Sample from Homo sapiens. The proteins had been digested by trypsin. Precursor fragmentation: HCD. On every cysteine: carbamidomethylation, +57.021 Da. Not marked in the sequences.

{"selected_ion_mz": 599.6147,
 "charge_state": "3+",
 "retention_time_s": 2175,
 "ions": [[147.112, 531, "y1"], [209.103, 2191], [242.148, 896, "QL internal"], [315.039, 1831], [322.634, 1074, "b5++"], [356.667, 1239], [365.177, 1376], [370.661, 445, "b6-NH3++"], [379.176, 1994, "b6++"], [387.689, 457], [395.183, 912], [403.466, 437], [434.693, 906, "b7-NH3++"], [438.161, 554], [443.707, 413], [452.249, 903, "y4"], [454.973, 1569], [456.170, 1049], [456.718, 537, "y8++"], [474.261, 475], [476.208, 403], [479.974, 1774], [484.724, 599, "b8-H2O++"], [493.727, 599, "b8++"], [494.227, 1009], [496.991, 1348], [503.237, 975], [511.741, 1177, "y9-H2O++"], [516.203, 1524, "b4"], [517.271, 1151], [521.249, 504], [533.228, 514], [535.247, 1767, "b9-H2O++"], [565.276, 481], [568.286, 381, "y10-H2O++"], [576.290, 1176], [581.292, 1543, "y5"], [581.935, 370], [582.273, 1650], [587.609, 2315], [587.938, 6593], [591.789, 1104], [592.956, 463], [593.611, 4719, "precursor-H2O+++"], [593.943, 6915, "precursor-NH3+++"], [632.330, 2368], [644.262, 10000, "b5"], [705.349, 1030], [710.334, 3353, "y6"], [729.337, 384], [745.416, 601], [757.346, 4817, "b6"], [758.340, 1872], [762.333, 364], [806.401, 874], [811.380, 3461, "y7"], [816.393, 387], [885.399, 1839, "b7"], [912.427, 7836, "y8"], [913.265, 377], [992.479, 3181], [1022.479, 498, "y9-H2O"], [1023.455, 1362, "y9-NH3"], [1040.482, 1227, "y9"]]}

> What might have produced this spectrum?
#1 DREDQLQTTEESFAK | secure, 99%

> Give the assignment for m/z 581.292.
At m/z 581.292 the ion is y5, which denotes the last 5 residues (ESFAK), charge 1+.

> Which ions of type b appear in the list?
b4, b5, b6, b7 and b8.

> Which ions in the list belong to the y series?
y1, y4, y5, y6, y7, y8 and y9.

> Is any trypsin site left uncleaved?
1 altogether: after R2.